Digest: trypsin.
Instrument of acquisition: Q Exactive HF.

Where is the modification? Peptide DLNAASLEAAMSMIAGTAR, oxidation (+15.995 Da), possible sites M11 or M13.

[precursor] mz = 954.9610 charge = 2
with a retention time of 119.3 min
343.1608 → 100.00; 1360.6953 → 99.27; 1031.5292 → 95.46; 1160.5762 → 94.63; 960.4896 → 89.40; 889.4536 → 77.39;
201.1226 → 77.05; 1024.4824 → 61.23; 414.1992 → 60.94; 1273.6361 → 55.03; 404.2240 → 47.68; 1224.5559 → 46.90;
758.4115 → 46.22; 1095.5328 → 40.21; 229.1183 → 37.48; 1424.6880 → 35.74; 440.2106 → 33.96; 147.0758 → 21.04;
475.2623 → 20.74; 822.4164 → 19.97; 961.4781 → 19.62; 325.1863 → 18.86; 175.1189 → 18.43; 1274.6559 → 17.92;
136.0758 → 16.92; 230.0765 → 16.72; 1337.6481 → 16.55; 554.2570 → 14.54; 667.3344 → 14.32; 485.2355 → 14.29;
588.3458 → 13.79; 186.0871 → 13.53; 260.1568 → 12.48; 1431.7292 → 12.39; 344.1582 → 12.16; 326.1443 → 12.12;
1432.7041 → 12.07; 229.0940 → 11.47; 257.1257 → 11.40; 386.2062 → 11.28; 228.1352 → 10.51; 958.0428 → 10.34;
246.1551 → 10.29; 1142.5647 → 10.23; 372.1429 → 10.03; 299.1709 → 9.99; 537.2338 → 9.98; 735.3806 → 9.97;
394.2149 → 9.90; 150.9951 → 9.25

The site that agrees with y7 at 735.3806 and y8 at 822.4164 is M13 and not M11. The modification is on M13: DLNAASLEAAMSM[Oxidation]IAGTAR.

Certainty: almost certain
Peak annotations: {"y1": 175.1189, "internal NA": 186.0871, "a2": 201.1226, "internal LN": 228.1352, "b2": 229.1183, "y2": 246.1551, "internal NAA": 257.1257, "internal LNA": 299.1709, "b3": 343.1608, "internal NAAS": 344.1582, "a4": 386.2062, "y4": 404.2240, "b4": 414.1992, "y5": 475.2623, "b5": 485.2355, "b6-H2O": 554.2570, "y6": 588.3458, "b7-H2O": 667.3344, "y7": 735.3806, "y8-CH4SO": 758.4115, "y8": 822.4164, "y9-CH4SO": 889.4536, "y10-CH4SO": 960.4896, "y10": 1024.4824, "y11-CH4SO": 1031.5292, "y11": 1095.5328, "y12-CH4SO": 1160.5762, "y12": 1224.5559, "y13": 1337.6481, "y14-CH4SO": 1360.6953, "y14": 1424.6880, "y15-CH4SO": 1431.7292}